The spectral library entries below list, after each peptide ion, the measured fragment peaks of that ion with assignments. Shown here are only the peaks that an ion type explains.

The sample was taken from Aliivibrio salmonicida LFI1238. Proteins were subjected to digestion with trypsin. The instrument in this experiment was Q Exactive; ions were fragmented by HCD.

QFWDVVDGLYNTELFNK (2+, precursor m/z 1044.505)
147.113 17 y(1)
159.092 99 Imm-W
187.108 12 internal DV-CO
198.087 9 internal NT-H2O
215.102 10 internal DV
216.098 16 internal NT
231.097 8 internal TE
244.129 12 y(2)-NH3
248.139 94 a(2)
258.123 48 b(2)-H2O
259.107 15 b(2)-NH3
261.156 50 y(2)
276.134 59 b(2)
286.139 14 internal DGL
302.113 92 internal WD
306.160 8 internal FW-CO
334.156 10 internal FW
375.202 9 internal LFN
401.182 21 internal WDV
408.224 47 y(3)
444.204 12 b(3)-H2O
445.186 58 b(3)-NH3
449.181 31 internal FWD
462.213 23 b(3)
521.308 50 y(4)
559.230 78 b(4)-H2O
560.212 100 b(4)-NH3
577.239 26 b(4)
650.352 17 y(5)
658.297 21 b(5)-H2O
659.283 22 b(5)-NH3
676.308 17 b(5)
751.398 21 y(6)
757.368 11 b(6)-H2O
865.442 32 y(7)
872.391 19 b(7)-H2O
1028.504 44 y(8)
1141.592 10 y(9)
1198.612 51 y(10)
1313.639 53 y(11)
1412.706 51 y(12)
1511.776 13 y(13)
1626.804 14 y(14)
1812.886 10 y(15)
1813.890 14 y(15) isotope
Reliability: 99%

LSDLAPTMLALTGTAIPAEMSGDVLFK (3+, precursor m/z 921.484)
199.108 3 internal PT
201.123 9 b(2)
229.118 4 internal DL
270.145 4 internal APT
294.181 13 y(2)
298.139 37 b(3)-H2O
300.156 4 internal DLA
312.137 5 internal PTM-H2O
316.150 41 b(3)
330.148 7 internal PTM
331.163 3 internal TGTA
387.187 32 internal SDLA
401.185 4 internal APTM
401.239 8 a(4)
407.265 8 y(3)
429.180 9 internal PAEM
429.233 7 b(4)
443.232 8 internal PTML
472.276 12 a(5)
482.261 7 b(5)-H2O
500.271 26 b(5)
506.334 13 y(4)
514.269 14 internal PTMLA
516.212 3 internal PAEMS
597.297 21 y(11)²⁺
627.353 12 internal PTMLAL
678.382 8 y(6)
765.414 14 y(7)
829.411 7 b(8)
896.454 15 y(8)
942.497 5 b(9)
1013.534 9 b(10)
1025.496 12 y(9)
1096.534 11 y(10)
1126.619 4 b(11)
1193.587 100 y(11)
1306.673 9 y(12)
Reliability: 99%

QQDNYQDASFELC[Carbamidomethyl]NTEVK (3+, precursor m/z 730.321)
159.077 13 internal AS
207.113 49 internal SF-CO
216.098 23 internal NT
235.108 25 internal SF
240.098 38 b(2)-NH3
244.093 27 internal QD
246.181 41 y(2)
249.123 26 internal FE-CO
257.124 12 b(2)
275.081 24 internal C[Carbamidomethyl]N
277.118 52 internal FE
292.129 12 internal YQ
354.140 12 b(3)-H2O
355.125 12 b(3)-NH3
357.213 24 y(3)-H2O
358.118 12 internal C[Carbamidomethyl]NT-H2O
364.150 14 internal SFE
375.223 16 y(3)
376.130 13 internal C[Carbamidomethyl]NT
468.183 28 b(4)-H2O
469.167 24 b(4)-NH3
476.272 28 y(4)
486.194 42 b(4)
505.171 25 internal C[Carbamidomethyl]NTE
590.314 39 y(5)
631.247 27 b(5)-H2O
632.231 75 b(5)-NH3
649.257 35 b(5)
750.344 98 y(6)
759.305 18 b(6)-H2O
760.291 13 b(6)-NH3
863.429 100 y(7)
874.333 20 b(7)-H2O
875.325 19 b(7)-NH3
892.342 23 b(7)
974.463 21 y(8)-H2O
975.453 14 y(8)-NH3
992.472 60 y(8)
1032.402 24 b(9)-H2O
1139.540 31 y(9)
1226.573 32 y(10)
Reliability: 99%

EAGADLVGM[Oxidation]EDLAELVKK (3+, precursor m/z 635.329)
147.113 32 y(1)
173.092 51 a(2)
183.077 57 b(2)-H2O
201.087 21 b(2)
240.098 11 b(3)-H2O
244.093 100 internal GAD
275.208 46 y(2)
311.135 39 b(4)-H2O
314.171 13 internal LAE
357.177 23 internal GADL
374.276 19 y(3)
426.162 95 b(5)-H2O
487.360 23 y(4)
539.246 15 b(6)-H2O
592.830 36 y(11)-CH4SO²⁺
616.403 20 y(5)
624.829 59 y(11)²⁺
642.363 20 y(12)-CH4SO²⁺
674.363 37 y(12)²⁺
687.439 36 y(6)
730.905 13 y(13)²⁺
800.524 30 y(7)
915.551 28 y(8)
1044.595 35 y(9)
1184.653 25 y(11)-CH4SO
1248.651 39 y(11)
Reliability: 99%